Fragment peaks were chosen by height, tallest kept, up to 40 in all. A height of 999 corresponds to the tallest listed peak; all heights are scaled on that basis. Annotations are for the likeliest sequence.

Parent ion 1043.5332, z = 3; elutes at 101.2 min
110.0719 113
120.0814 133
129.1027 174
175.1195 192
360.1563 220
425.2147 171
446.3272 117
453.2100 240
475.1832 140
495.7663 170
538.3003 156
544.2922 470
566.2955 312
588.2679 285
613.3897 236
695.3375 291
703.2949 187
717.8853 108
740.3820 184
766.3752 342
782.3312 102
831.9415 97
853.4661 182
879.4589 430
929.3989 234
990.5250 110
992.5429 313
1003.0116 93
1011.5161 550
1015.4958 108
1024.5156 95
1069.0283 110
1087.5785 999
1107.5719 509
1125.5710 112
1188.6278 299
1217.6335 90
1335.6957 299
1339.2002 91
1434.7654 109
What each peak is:
y1 +R	175.1195
y6	740.3820
y7 +L	853.4661
y8 +H	990.5250
y8^2	495.7663
y9 +P	1087.5785
y9^2	544.2922
y10 +T	1188.6278
y11 +F	1335.6957
y12 +V	1434.7654
y12^2	717.8853
y14^2 +LD	831.9415
y17^2 +PFD	1011.5161
y18^2 +D	1069.0283
y19^2 +I	1125.5710
y21^2 +AL	1217.6335
b4	453.2100
b5 +L	566.2955
b6 +E	695.3375
b7 +A	766.3752
b8 +L	879.4589
b9 +I	992.5429
b10 +D	1107.5719
y17-NH3^2	1003.0116
a4	425.2147
a5	538.3003
int DPF	360.1563
int DPFD	475.1832
int PFDLD	588.2679
Imm-H	110.0719
Imm-F	120.0814
First choice: VTDHLEALIDPFDLDVFTPHLNSNLHR
P(correct): 0.99
Mods: none
Chemical formula: C141H214N38O43
Theoretical neutral mass: 3127.5727 Da
Mass error: +1.6 ppm
Bond coverage: 16 of 26
Protein's organism: Homo sapiens
Measured neutral mass: 3127.578 Da

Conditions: The sample was obtained from Homo sapiens. Sample details: material: bladder tissue; method: LC-MS/MS, Q Exactive HF. The peptides result from digestion with trypsin. Acquired with HCD fragmentation.